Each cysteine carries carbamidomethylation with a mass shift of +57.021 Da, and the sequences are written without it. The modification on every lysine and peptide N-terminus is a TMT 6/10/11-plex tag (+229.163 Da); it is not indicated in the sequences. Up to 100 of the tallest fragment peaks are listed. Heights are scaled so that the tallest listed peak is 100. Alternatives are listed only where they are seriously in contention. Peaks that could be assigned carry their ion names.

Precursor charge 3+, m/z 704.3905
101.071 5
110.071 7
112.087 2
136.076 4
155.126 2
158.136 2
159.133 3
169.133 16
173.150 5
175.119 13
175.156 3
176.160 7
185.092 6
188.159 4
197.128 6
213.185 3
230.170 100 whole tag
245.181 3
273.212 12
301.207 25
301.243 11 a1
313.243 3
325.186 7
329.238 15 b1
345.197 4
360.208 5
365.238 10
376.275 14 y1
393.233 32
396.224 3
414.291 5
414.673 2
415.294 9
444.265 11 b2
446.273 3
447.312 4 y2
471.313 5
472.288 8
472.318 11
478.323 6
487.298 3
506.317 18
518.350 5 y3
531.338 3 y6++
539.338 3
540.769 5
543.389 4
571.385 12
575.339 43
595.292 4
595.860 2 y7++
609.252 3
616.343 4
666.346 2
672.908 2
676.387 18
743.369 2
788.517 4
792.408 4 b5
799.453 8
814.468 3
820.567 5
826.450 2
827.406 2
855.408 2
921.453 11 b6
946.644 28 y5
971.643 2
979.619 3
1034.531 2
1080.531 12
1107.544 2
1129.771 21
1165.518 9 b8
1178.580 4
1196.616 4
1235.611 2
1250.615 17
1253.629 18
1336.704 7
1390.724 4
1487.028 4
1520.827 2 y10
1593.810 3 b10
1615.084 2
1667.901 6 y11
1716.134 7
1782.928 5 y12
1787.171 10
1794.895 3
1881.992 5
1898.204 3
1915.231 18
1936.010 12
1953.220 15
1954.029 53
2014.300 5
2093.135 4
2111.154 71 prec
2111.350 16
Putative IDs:
* VDFNSEEDAKAAK [90%]
Formula: C84[13C]12H154N19[15N]3O30
Theoretical neutral mass: 2110.1515 Da
Explained intensity: 32%
Backbone bonds with an ion: 10 of 12
Organism: Homo sapiens
Stretches of unproven order: N4-S5, A9-K10

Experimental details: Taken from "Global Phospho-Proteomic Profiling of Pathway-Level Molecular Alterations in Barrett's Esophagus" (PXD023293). The sample analysed here came from Homo sapiens. The sample was digested using trypsin. Note that the instrument was Q Exactive HF-X. Fragment m/z values are singly charged equivalents where a charge could be assigned, and as recorded otherwise.